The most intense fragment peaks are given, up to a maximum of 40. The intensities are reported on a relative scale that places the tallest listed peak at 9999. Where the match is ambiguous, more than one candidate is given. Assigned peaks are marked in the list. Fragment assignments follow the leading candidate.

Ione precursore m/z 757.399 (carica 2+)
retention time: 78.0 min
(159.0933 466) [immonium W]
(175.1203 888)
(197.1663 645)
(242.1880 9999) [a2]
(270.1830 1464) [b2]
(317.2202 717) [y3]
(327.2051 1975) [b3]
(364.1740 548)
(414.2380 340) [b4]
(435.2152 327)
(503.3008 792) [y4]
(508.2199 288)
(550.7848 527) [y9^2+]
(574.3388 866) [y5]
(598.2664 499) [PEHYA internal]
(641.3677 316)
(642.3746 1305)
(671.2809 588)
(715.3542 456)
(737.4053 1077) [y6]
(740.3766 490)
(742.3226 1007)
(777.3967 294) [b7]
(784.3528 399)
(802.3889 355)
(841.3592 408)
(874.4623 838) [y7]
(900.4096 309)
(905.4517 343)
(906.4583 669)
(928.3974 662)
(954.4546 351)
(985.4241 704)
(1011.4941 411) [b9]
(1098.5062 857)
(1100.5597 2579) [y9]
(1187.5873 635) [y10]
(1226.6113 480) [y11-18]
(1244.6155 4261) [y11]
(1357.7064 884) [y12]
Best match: (cam)-VIGSPEHYAWGIK (confidence 80%)

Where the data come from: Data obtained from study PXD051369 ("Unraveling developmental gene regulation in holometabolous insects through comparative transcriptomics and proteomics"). Origin (species): Bombyx mori. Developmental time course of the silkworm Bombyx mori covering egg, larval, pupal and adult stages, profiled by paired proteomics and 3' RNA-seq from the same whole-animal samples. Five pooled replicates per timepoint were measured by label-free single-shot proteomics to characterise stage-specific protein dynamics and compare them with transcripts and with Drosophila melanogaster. Conditions of this sample: material: whole animal; time: egg, freshly laid (white); stage: egg. Digestion protease: trypsin. Note that the data were acquired on Orbitrap Exploris 480 with HCD fragmentation.